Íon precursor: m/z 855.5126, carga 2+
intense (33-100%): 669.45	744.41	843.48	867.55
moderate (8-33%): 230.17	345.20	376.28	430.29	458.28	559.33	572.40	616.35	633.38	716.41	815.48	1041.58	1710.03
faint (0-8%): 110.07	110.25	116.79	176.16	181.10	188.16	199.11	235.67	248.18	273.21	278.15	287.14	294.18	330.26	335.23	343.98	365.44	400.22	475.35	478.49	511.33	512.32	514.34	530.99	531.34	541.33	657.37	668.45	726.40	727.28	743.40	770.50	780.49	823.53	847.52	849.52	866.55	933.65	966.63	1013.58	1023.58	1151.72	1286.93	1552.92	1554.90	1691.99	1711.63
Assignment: (+229.16)-DLTGQVPTPPVK(+229.16)
Match confidence: confident
PTMs: a TMT 6/10/11-plex tag on the N-terminus and a TMT 6/10/11-plex tag on K12; Elemental formula: C72[13C]8H134N16[15N]2O22; Precursor mass error: -1.3 ppm; Matched intensity: 85%; Cleavages seen: 11 of 11; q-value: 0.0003
Matched peaks: y(1) = 376.28, y(2) = 475.35, y(3) = 572.40, y(4) = 669.45, y(5) = 770.50, y(6) = 867.55, y(7) = 966.63, b(1) = 345.20, b(2) = 458.28, b(3) = 559.33, b(4) = 616.35, b(5) = 744.41, b(6) = 843.48, b(8) = 1041.58, b(5)-H2O = 726.40, a(2) = 430.29, a(3) = 531.34, a(5) = 716.41, a(6) = 815.48, prec = 1710.03, internal PT-H2O = 181.10, internal PT = 199.11, internal TGQ = 287.14, internal PPV = 294.18, internal LTGQ = 400.22, intact tag = 230.17

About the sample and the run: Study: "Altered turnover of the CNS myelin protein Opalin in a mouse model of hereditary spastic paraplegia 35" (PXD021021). Sample origin: Mus musculus. Digest: trypsin. Instrument | LTQ Orbitrap Velos. Multiply charged fragments may be listed at their singly charged m/z, since the data were charge-deconvoluted.